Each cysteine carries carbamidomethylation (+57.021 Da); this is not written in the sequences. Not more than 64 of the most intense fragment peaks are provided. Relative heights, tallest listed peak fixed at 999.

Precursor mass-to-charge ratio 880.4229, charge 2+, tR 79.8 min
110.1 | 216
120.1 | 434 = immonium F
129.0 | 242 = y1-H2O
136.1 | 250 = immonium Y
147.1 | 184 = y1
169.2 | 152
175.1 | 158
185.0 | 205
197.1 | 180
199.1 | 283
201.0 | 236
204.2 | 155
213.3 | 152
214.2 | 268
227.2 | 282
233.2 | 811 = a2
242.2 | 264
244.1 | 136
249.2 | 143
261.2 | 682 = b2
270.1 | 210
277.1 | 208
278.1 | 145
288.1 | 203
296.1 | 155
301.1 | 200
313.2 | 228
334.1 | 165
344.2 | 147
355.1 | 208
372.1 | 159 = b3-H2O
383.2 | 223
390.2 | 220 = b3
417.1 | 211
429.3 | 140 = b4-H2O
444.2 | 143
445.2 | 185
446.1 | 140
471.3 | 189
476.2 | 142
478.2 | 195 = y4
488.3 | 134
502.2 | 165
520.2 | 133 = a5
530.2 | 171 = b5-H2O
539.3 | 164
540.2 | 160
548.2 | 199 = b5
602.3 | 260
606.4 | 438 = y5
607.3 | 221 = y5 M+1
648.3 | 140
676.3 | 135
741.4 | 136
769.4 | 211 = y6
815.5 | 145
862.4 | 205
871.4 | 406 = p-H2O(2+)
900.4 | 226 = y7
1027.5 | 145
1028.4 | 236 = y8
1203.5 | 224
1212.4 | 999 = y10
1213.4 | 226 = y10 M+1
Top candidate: LFEGTPSQMYQSLMK
Match probability: 0.99
Mods: none
Monoisotopic mass: 1758.8321 Da
Error: -0.5 ppm
Explained intensity: 46%
Backbone bonds with an ion: 9 of 14
Measured neutral mass: 1758.831 Da

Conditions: Sampled organism(s): Salmonella phage SPN3US. Experimental condition: material: cells; medium: M9CA medium with glucose. The sample was digested using trypsin. Acquisition instrument: Orbitrap Fusion Lumos. Expect fragment mass errors of up to 0.5 m/z.